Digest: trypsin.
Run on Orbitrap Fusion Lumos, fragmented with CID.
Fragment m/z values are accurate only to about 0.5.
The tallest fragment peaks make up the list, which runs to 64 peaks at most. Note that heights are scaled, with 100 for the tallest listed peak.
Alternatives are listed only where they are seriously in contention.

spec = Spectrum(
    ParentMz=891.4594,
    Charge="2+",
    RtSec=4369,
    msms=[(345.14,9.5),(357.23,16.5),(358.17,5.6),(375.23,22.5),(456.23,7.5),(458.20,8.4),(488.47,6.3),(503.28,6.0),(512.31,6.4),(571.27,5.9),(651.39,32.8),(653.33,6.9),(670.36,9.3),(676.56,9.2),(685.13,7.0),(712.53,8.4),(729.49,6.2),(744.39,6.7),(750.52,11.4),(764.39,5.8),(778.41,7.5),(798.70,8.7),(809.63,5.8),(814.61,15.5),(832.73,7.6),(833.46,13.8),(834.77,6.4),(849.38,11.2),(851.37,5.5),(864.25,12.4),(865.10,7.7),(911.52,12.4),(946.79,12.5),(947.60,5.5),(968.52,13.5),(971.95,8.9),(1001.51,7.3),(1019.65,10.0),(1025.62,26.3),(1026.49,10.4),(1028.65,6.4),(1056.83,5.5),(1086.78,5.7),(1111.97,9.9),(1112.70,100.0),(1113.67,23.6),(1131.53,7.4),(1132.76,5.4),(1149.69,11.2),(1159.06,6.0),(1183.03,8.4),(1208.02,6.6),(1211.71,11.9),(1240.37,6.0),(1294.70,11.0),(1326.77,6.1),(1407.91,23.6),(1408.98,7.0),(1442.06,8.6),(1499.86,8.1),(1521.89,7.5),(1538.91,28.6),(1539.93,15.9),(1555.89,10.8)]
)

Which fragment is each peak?
375.23 = y3, 488.47 = y4, 651.39 = y5, 764.39 = y6, 911.52 = y7, 968.52 = y8, 1025.62 = y9, 1112.70 = y10, 1211.71 = y11, 1326.77 = y12, 1555.89 = y14, 778.41 = y14(2+), 456.23 = b4, 571.27 = b5, 670.36 = b6, 814.61 = b8, 1131.53 = b11, 1294.70 = b12, 1407.91 = b13, 1538.91 = b14, 357.23 = y3-18, 712.53 = y13-18(2+), 653.33 = b6-17, 1001.51 = b10-17, 1521.89 = b14-17, 729.49 = a7, 1026.49 = y9 isotope, 1408.98 = b13 isotope, 1539.93 = b14 isotope

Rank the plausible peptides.
* ILNDDVSGGFLYLMPK - very high, 99%

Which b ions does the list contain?
b4, b5, b6, b8, b11, b12, b13 and b14.